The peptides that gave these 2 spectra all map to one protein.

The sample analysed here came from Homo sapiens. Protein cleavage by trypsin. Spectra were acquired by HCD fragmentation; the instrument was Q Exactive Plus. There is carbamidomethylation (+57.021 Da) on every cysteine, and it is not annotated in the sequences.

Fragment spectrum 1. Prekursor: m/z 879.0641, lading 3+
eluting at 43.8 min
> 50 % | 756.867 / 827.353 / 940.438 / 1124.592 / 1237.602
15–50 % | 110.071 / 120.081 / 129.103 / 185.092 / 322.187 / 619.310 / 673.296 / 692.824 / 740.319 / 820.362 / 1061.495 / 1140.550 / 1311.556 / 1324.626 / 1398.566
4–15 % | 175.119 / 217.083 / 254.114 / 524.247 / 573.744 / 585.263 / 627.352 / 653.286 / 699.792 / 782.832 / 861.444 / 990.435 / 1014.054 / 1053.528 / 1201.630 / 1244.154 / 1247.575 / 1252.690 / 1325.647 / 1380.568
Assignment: TYHGDVFSTSSESPSIISSESDFR (99%)
Fragment matches: 110.07 is Imm-H, 120.08 is Imm-F, 175.12 is y1, 185.09 is SP internal, 217.08 is SE internal, 254.11 is y4-NH3^2, 322.19 is y2, 524.25 is y4, 619.31 is y11^2, 653.29 is y5, 673.30 is b6, 699.79 is b13^2, 740.32 is y6, 782.83 is b15-H2O^2, 820.36 is b7, 827.35 is y7, 940.44 is y8, 990.44 is b9-H2O, 1053.53 is y9, 1140.55 is y10, 1237.60 is y11, 1311.56 is b12, 1324.63 is y12, 1380.57 is b13-H2O, 1398.57 is b13

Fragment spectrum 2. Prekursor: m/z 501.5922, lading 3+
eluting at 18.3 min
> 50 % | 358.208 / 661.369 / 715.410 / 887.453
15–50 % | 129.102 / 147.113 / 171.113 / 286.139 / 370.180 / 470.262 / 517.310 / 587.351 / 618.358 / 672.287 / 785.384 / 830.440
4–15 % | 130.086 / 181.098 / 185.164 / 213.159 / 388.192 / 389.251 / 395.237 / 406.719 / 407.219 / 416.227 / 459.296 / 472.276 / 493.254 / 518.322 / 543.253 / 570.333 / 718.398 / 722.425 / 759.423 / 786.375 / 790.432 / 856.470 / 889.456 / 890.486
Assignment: RQEEELMQLQAK (99%)
Fragment matches: 129.10 is y1-H2O, 130.09 is y1-NH3, 147.11 is y1, 459.30 is y4, 543.25 is b4, 570.33 is y5-NH3, 587.35 is y5, 672.29 is b5, 718.40 is y6, 785.38 is b6

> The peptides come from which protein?
Tyrosine-protein phosphatase non-receptor type 13 (PTPN13, Q12923).